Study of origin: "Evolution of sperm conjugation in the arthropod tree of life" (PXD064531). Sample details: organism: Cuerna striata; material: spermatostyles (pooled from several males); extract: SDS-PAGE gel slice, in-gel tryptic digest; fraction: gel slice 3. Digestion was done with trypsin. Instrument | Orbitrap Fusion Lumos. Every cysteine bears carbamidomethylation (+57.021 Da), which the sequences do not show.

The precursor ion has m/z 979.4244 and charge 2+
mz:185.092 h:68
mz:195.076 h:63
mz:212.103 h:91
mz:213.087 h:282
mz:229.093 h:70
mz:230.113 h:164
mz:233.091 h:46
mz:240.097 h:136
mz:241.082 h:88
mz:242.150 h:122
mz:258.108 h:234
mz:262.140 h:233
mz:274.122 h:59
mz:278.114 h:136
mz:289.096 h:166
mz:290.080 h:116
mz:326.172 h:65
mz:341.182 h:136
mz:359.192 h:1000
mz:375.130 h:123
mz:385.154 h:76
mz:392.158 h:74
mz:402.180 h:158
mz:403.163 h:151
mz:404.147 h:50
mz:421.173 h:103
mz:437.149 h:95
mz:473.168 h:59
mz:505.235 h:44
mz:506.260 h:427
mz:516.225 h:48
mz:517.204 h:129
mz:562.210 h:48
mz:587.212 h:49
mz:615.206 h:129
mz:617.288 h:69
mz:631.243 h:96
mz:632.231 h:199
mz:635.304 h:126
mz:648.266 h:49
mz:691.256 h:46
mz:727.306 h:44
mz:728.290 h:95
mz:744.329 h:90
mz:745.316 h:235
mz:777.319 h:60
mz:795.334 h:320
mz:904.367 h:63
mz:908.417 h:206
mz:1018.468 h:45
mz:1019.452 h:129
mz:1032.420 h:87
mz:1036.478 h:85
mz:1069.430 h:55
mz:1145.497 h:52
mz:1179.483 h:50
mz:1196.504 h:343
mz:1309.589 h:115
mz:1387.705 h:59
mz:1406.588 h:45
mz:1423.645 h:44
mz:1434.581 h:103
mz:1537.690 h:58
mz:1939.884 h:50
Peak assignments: y3 = 359.19, y4 = 506.26, y9 = 1196.50, y6 = 795.33, internal PD = 213.09, b6-NH3 = 745.32, b2 = 258.11, y2 = 262.14, y7 = 908.42, b5-NH3 = 632.23, internal CQ = 289.10, a2 = 230.11, internal LCQ = 402.18, b3-H2O = 403.16, b2-H2O = 240.10, internal YN = 278.11, y3-H2O = 341.18, b4-H2O = 517.20, y8-NH3 = 1019.45, y5 = 635.30, internal QL = 242.15, internal CE = 290.08, y10 = 1309.59, b3 = 421.17, b11-H2O = 1434.58, b5-H2O = 631.24, internal CEF = 437.15, b6-H2O = 744.33, b2-NH3 = 241.08, b8-H2O = 1032.42, y8 = 1036.48, internal YNN = 392.16, internal NN = 229.09, y5-H2O = 617.29, internal PD-CO = 185.09, b7-H2O = 904.37, y6-H2O = 777.32, internal LC = 274.12, y12 = 1537.69, b9-H2O = 1145.50, b3-NH3 = 404.15, y9-NH3 = 1179.48, internal CQLC = 562.21, internal NLCQ = 516.23, y8-H2O = 1018.47, y11 = 1423.65
Likeliest peptide: QEYNNLCQLCEFPDK
Conf.: high, 99%
Modifications: only the fixed ones; Elemental formula: C83H124N22O29S2; Calculated mass: 1956.8346 Da; Explained intensity: 85%; Source protein: Transferrin-like domain-containing protein (g.39930, A0A1B6GMU1); Order not fixed by the main ion series: Q1-E2, D14-K15